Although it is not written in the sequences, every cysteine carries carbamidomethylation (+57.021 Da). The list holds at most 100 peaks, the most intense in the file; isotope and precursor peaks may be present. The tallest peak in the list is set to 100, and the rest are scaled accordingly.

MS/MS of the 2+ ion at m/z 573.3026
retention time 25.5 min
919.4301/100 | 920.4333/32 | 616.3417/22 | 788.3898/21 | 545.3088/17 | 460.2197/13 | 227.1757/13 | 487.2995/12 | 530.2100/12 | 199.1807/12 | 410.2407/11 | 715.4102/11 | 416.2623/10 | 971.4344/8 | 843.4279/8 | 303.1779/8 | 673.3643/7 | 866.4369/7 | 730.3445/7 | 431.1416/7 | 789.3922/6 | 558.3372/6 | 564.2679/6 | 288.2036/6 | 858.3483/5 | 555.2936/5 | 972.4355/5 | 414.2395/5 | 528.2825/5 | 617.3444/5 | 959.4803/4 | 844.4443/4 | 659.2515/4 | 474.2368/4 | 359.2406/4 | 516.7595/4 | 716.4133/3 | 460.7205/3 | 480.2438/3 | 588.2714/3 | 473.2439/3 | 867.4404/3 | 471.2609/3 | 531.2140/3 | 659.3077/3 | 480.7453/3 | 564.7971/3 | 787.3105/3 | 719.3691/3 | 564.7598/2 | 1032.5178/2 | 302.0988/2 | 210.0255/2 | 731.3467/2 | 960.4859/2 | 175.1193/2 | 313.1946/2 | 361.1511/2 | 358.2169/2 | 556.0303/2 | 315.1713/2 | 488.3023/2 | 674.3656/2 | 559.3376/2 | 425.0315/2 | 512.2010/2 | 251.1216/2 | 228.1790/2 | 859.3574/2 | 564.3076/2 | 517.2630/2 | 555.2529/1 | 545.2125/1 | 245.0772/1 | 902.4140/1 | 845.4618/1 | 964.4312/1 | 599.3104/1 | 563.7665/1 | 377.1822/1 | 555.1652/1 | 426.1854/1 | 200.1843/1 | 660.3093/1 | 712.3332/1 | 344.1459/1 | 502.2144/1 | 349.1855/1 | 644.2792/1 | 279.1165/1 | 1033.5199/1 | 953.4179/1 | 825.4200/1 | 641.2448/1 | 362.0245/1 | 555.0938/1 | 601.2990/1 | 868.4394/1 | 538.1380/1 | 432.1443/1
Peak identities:
y1	175.1193
a2	199.1807
a2 13C	200.1843
b2	227.1757
b2 13C	228.1790
int. DDA	302.0988
y2	303.1779
b3	358.2169
y3	416.2623
y8++	460.2197
y8++ 13C	460.7205
b4	473.2439
y4	487.2995
y4 13C	488.3023
y9++	516.7595
y9++ 13C	517.2630
y5	558.3372
y5 13C	559.3376
b5	588.2714
b6	659.3077
b6 13C	660.3093
y6	673.3643
y6 13C	674.3656
b7-H2O	712.3332
b7	730.3445
b7 13C	731.3467
y7	788.3898
y7 13C	789.3922
b8-H2O	825.4200
b8	843.4279
y8	919.4301
y8 13C	920.4333
y9	1032.5178
y9 13C	1033.5199
Ranking:
1) IIMDDAAIQR (0.99)
Modified residues: none | Mass error: -0.3 ppm | Matched intensity: 56% | Backbone bonds with an ion: 9 of 9 | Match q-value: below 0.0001 | Protein's organism: Staphylococcus aureus | Residues the ladder does not order: none

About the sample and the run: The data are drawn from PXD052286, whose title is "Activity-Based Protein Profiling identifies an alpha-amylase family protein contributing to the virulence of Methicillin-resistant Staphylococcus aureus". The sample was prepared from Staphylococcus aureus. Activity-based protein profiling was used to find active retaining glycosidases in methicillin-resistant Staphylococcus aureus as possible drug targets. Live USA300 JE2 cells were labelled with a cocktail of three biotinylated glycosidase probes or with DMSO vehicle, in three biological replicates, and the probe-bound proteins were enriched on streptavidin and identified by LC-MS/MS. Candidate enzymes were then tested by CRISPRi silencing for growth, biofilm formation and virulence. Experimental condition: strain: USA300 JE2; material: cells; medium: tryptic soy agar with 100 mM MgCl2; time: 24 h growth; extract: streptavidin enrichment of probe-labelled proteins. The digestion used trypsin. Which instrument and fragmentation? LTQ Orbitrap and CID.